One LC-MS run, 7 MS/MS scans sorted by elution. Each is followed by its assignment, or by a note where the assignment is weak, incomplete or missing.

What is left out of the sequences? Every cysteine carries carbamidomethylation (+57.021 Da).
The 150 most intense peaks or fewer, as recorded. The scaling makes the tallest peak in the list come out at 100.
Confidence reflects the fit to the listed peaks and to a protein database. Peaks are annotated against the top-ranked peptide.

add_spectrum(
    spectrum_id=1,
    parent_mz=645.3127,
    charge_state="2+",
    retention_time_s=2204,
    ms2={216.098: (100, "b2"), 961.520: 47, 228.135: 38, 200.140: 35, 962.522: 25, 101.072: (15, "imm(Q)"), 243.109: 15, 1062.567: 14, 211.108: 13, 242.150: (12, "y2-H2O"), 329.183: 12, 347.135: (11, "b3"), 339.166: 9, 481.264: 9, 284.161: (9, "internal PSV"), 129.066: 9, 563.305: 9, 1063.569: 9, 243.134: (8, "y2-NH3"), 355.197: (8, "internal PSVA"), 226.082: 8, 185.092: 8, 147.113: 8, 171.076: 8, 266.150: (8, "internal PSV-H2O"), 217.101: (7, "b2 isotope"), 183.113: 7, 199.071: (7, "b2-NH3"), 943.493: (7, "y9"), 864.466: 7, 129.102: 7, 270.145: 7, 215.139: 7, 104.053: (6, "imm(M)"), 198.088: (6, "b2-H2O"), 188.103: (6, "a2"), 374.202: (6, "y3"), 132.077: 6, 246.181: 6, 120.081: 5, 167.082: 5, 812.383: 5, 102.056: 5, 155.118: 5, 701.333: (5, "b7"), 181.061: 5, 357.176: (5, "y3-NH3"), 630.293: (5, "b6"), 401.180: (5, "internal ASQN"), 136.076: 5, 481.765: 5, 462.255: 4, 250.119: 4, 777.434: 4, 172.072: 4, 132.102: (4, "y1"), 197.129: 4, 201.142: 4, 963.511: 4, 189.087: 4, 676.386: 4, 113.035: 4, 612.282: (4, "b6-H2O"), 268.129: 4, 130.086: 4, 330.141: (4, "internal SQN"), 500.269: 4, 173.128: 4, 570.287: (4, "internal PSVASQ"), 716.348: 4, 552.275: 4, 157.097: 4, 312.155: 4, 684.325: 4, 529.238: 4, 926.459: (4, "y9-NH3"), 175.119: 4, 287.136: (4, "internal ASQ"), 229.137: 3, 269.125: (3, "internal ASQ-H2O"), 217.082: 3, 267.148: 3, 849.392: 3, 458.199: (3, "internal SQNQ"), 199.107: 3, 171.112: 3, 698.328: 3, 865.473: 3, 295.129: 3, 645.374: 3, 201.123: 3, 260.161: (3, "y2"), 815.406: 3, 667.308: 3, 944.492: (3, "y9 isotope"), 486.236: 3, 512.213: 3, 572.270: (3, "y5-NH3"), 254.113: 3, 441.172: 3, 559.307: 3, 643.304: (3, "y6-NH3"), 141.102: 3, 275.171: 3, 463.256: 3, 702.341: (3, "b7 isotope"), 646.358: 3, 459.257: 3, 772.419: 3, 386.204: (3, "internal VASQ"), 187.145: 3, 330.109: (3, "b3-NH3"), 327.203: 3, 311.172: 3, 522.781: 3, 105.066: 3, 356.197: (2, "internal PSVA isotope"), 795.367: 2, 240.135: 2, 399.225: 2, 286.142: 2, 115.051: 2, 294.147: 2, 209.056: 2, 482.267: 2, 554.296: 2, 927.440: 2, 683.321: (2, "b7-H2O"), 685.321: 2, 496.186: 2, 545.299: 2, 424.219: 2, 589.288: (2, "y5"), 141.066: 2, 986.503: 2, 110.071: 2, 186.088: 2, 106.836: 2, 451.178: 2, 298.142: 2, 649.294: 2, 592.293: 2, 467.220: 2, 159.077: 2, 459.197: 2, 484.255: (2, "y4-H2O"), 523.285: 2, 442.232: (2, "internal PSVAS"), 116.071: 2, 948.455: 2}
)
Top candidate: TNMPSVASQNQL (confident, 99%)

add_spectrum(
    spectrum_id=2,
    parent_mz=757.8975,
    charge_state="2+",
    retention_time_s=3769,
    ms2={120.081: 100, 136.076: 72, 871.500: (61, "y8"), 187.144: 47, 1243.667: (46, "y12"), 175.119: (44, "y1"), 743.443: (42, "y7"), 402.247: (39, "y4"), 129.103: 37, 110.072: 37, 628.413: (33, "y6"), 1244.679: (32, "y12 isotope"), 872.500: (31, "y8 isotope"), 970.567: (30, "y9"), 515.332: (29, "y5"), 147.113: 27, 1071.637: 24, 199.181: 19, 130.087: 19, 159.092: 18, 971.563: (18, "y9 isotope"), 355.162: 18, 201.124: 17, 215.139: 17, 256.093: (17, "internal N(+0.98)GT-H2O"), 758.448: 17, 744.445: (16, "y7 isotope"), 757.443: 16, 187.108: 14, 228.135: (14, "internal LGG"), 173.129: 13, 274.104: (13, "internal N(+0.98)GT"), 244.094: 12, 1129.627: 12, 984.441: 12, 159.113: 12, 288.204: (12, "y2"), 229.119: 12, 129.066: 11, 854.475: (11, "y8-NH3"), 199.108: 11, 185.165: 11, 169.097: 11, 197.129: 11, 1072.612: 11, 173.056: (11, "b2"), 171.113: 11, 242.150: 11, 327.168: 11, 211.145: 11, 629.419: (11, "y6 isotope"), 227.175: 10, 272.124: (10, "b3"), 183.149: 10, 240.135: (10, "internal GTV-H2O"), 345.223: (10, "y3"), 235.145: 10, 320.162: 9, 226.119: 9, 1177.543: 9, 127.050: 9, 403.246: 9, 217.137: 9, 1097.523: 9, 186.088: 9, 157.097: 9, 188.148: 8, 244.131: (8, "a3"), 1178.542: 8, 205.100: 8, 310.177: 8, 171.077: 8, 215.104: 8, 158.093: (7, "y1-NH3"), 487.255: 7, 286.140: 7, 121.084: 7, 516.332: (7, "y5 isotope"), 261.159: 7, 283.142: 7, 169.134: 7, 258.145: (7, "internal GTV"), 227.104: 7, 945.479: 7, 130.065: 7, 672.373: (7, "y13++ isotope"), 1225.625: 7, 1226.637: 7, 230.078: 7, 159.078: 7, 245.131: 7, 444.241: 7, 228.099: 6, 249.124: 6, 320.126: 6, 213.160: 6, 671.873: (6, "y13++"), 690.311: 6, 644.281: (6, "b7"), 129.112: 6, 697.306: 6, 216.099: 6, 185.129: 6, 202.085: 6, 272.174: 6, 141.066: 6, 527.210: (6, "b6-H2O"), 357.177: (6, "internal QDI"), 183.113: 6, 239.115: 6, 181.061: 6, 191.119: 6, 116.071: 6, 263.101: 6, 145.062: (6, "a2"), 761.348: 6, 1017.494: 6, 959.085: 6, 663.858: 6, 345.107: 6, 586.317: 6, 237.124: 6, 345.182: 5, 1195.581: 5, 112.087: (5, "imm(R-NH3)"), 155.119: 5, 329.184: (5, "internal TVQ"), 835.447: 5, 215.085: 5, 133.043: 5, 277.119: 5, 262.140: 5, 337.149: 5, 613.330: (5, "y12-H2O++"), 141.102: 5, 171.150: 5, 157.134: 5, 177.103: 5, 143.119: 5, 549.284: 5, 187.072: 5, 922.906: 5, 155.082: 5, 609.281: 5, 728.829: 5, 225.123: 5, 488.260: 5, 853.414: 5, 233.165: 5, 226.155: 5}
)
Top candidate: GDVN(+0.98)GTVQDILGGIR (likely, 65%)

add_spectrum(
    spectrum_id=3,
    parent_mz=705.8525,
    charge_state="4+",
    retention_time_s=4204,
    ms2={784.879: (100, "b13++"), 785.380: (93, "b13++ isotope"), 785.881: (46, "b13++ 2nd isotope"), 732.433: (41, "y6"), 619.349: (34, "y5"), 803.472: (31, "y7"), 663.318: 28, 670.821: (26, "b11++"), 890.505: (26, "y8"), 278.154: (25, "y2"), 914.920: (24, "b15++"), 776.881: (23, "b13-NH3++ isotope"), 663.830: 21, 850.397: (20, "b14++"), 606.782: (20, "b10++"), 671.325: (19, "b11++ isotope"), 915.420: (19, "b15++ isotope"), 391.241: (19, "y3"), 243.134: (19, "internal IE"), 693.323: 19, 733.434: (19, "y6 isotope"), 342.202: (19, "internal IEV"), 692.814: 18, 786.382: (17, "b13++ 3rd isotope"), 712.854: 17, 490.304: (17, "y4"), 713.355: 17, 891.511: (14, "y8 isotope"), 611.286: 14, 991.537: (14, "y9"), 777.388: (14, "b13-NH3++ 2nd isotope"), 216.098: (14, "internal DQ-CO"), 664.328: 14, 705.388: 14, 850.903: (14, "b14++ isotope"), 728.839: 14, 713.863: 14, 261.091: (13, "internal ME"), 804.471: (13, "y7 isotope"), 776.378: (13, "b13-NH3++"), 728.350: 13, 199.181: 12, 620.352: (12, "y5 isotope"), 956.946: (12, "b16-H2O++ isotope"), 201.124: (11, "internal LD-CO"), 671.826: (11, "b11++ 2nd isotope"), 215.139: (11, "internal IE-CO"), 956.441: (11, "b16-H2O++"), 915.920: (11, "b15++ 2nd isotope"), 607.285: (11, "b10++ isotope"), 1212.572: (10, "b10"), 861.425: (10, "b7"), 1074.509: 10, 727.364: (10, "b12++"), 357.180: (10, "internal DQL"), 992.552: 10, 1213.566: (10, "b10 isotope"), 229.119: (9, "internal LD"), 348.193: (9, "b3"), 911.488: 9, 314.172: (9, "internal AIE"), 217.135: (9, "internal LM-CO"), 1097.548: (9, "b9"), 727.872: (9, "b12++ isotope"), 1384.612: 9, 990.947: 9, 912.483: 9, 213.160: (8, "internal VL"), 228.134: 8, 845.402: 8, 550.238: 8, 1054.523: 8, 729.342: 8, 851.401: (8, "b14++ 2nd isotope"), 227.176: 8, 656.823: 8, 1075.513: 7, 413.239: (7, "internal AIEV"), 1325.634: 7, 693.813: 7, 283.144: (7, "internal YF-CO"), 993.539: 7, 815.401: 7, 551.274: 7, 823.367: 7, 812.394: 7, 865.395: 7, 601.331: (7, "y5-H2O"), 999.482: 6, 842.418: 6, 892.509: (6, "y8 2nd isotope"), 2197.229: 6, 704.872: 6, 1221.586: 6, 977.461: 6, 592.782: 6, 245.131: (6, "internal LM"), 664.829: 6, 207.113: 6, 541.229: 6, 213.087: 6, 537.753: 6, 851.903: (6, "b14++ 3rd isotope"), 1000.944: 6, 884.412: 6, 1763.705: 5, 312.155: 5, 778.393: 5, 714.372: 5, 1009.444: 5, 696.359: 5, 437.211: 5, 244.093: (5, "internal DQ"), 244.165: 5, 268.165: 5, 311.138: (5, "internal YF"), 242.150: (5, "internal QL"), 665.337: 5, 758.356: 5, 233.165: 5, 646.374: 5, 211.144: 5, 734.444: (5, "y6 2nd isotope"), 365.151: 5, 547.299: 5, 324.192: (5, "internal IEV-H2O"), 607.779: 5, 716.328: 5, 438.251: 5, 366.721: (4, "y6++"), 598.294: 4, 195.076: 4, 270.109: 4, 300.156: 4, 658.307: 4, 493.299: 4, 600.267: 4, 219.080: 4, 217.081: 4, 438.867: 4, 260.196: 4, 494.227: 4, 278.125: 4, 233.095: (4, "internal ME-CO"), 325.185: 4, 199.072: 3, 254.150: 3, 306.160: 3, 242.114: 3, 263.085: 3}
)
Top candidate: IAYFTQHHVDQLDMETSAIEVLMK with an M+1 precursor (confident, 99%)

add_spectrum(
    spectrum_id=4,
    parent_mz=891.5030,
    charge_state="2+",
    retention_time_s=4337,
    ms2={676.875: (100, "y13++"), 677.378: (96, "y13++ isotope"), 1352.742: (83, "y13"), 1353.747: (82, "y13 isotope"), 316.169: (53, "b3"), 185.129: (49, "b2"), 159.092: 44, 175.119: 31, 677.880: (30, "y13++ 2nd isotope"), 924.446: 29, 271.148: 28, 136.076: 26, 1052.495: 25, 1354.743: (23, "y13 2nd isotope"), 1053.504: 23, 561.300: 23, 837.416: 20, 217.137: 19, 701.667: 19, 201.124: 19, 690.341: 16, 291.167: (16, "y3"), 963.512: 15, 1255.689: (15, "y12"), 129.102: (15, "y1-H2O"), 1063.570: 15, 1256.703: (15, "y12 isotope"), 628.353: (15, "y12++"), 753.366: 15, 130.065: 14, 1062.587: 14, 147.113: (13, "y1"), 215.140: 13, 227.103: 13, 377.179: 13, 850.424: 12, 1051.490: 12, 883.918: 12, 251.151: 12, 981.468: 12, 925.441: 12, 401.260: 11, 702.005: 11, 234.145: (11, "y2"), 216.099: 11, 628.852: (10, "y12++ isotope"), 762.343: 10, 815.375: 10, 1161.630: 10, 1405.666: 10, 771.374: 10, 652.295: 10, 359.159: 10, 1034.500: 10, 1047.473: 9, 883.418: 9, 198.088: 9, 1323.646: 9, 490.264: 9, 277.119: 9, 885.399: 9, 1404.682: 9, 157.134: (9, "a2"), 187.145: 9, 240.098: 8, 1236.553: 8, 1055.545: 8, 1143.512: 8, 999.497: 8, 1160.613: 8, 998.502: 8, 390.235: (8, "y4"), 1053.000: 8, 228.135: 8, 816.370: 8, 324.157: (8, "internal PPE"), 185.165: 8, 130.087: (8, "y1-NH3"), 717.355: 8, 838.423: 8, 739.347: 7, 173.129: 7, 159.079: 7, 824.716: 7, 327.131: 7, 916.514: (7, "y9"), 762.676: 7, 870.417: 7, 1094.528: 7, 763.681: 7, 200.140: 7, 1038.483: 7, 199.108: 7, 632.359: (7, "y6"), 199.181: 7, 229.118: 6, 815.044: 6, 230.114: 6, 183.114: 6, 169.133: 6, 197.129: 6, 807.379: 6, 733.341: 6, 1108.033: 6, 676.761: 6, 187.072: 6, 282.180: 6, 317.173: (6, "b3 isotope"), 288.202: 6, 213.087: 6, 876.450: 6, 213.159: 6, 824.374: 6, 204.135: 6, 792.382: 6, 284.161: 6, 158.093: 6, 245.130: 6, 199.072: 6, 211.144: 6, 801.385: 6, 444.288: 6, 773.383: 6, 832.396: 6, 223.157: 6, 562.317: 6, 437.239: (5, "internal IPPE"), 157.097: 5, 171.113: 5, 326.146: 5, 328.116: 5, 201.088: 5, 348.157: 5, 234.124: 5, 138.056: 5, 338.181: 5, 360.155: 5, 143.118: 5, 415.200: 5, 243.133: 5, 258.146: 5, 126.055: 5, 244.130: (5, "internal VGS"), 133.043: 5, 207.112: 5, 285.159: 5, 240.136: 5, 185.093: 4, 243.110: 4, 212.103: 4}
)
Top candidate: LAMIPPELGNLELVGSK with an M+1 precursor (confident, 99%)

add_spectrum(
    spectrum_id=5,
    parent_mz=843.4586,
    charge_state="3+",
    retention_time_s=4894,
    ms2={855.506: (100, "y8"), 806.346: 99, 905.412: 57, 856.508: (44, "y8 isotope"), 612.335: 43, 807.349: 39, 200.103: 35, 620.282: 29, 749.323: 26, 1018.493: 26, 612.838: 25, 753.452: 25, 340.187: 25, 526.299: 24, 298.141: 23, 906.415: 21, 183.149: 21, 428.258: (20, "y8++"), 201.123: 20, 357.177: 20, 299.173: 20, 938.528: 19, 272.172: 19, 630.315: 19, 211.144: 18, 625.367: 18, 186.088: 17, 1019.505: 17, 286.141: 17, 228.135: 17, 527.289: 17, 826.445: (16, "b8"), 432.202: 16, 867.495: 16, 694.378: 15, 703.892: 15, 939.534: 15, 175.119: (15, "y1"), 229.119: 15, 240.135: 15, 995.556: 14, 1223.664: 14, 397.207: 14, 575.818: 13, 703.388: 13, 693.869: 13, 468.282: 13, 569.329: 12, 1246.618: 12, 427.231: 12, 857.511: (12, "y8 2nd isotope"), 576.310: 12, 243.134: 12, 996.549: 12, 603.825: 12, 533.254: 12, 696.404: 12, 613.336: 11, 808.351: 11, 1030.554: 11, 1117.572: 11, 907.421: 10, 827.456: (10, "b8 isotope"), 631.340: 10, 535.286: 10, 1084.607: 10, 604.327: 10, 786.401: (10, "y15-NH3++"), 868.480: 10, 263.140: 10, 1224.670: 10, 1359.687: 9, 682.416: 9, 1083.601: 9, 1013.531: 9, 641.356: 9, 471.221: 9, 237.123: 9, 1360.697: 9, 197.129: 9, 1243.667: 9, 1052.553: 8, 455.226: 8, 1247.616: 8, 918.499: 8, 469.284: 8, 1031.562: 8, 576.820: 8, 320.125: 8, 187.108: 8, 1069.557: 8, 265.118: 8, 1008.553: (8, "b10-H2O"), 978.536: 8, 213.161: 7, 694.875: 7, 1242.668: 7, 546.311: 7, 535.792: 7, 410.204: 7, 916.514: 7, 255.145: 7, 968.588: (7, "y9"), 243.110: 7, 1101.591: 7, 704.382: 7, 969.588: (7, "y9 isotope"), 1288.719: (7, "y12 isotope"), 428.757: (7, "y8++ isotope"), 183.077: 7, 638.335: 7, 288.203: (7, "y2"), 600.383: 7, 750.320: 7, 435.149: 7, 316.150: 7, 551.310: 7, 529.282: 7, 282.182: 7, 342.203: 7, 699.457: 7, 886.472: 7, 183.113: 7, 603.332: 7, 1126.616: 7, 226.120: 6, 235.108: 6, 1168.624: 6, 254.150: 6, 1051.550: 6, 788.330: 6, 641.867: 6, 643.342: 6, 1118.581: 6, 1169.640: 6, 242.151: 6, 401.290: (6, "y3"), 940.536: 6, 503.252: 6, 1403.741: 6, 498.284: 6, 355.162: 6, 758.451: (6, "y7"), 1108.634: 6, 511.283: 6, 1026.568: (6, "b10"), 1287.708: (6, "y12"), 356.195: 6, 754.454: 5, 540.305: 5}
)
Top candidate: TPFGQVPVLSVDGFDIPQSAAIIR with an M+1 precursor (probable, 90%)

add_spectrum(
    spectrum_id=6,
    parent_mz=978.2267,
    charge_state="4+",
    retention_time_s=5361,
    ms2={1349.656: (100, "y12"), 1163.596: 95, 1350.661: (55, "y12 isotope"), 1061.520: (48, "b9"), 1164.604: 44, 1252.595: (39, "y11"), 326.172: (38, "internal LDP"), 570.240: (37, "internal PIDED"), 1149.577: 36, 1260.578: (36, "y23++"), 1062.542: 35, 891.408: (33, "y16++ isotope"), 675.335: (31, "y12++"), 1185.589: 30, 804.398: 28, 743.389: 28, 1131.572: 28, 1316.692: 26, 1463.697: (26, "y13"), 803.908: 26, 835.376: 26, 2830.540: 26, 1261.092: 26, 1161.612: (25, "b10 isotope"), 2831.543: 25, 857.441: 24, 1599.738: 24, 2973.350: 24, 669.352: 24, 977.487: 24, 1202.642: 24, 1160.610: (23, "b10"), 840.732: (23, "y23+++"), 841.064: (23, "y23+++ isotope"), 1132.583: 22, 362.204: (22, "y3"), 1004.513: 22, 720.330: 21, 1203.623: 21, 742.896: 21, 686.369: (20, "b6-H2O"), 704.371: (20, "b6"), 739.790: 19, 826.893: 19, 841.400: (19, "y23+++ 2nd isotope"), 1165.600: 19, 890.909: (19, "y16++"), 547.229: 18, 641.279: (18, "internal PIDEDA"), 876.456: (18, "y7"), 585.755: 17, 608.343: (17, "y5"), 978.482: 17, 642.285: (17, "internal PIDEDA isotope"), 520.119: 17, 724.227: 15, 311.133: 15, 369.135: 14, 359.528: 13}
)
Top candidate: VIFWSAIDEVLDPIDEDAVETSNPSTSTHMFVTNK with an M+2 precursor (probable, 90%)

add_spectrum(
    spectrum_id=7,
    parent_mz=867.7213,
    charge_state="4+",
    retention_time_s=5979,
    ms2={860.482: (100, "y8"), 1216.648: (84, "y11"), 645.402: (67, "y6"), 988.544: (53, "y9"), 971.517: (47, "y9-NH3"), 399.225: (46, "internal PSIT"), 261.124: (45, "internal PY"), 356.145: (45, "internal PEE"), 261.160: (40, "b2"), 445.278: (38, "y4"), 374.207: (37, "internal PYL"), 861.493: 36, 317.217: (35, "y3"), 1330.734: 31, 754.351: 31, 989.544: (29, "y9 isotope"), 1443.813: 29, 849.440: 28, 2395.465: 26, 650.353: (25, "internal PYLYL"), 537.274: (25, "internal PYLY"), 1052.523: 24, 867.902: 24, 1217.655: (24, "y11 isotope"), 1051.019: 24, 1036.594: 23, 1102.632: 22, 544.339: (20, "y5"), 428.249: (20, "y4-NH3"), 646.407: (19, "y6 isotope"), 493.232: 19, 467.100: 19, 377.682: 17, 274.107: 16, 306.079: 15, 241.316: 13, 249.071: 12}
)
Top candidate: IFPSITPEELSATTPYLYLLDIQSQTVQGLK with an M+2 precursor (probable, 90%)

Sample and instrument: Proteins were subjected to digestion with trypsin. Fragmentation type: HCD.